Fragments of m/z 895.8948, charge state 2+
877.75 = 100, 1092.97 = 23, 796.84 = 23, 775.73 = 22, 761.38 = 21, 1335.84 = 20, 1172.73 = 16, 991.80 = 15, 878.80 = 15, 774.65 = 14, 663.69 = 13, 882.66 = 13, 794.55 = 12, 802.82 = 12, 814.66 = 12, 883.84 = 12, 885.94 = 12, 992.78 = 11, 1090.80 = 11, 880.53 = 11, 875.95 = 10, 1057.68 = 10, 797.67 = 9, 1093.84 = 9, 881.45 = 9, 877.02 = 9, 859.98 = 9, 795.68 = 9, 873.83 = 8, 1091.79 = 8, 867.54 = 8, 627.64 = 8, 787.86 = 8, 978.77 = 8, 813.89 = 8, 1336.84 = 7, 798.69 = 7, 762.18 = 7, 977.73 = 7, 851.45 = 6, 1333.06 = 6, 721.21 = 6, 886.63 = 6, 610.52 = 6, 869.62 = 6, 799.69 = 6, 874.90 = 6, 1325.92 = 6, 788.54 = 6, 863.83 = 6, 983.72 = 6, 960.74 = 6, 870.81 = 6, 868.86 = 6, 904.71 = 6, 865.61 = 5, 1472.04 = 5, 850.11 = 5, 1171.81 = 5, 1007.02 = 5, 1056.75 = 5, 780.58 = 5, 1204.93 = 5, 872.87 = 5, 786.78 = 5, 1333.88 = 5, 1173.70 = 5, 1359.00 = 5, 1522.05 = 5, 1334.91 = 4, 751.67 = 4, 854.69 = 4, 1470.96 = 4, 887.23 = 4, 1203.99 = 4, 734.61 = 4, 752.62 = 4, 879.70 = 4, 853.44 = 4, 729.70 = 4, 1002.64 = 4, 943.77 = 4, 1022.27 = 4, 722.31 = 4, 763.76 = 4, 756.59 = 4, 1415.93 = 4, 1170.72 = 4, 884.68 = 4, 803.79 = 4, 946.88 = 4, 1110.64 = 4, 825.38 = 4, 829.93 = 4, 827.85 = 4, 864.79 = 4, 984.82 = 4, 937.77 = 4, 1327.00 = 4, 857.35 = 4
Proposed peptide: VVAWYDNEW[+31.9898]GYSNR
Assignment confidence: highly likely
Elemental formula: C81H107N21O26
Calculated mass: 1789.7696 Da
Neutral mass: 1789.775 Da
Residues the ladder does not order: V1-W4, W9-Y11, S12-R14
Fragment annotation:
814.66,y6+
943.77,y7+
1057.68,y8+
1172.73,y9+
1335.84,y10+
734.61,b6+
977.73,b8+
1415.93,b11+
960.74,b8-NH3+
1173.70,y9+ isotope
1336.84,y10+ isotope

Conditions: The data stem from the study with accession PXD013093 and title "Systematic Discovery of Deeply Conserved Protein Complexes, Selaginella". The sample material stems from Selaginella moellendorffii. The sample: run type: fraction series; material: green tissue; extract: native protein extract, size exclusion chromatography; fraction: SEC fraction 23. The proteins had been digested by trypsin. MS instrument: Orbitrap Fusion Lumos. Fragment tolerance: 0.5 m/z.